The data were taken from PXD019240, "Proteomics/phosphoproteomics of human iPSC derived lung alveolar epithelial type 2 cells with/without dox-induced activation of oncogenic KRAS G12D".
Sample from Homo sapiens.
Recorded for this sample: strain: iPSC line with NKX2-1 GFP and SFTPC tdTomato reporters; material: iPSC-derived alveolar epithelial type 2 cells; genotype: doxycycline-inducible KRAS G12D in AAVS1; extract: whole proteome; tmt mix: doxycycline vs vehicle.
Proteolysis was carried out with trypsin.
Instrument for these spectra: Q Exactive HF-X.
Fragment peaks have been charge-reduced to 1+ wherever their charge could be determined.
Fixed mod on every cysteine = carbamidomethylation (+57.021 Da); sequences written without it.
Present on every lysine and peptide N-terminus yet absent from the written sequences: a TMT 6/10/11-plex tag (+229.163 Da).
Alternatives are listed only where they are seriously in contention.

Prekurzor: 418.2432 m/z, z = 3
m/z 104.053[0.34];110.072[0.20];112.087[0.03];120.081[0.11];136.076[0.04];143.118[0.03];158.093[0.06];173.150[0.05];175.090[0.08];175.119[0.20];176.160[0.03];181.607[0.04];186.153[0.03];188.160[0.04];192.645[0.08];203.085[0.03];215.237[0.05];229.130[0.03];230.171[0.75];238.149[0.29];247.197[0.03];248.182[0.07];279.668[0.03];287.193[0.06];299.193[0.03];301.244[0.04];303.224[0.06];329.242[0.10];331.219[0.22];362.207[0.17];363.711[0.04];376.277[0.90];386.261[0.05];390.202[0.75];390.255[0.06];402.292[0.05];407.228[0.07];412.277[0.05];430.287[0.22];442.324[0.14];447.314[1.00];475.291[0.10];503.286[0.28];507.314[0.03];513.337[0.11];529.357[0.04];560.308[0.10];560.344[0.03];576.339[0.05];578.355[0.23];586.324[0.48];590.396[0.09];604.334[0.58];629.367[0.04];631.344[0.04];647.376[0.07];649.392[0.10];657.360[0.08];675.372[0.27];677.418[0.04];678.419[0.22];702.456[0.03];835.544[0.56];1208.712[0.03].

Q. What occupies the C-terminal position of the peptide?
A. Lysine, written K.

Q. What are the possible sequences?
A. CITAMAK
Match confidence: 0.99

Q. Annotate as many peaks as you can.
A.
104.053  Imm-M
175.090  int. AM-CO
203.085  int. AM
230.171  intact tag
362.207  a1
376.277  y1
390.202  b1
430.287  y2-NH3
447.314  y2
475.291  a2
503.286  b2
560.344  y3-H2O
576.339  a3
578.355  y3
586.324  b3-H2O
604.334  b3
647.376  a4
649.392  y4
657.360  b4-H2O
675.372  b4

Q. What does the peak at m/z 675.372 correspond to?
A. You are looking at b4 at m/z 675.372, which corresponds to the first 4 residues (CITA), charge 1+.

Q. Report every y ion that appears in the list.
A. y1, y2, y3 and y4.

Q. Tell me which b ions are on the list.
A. b1, b2, b3 and b4.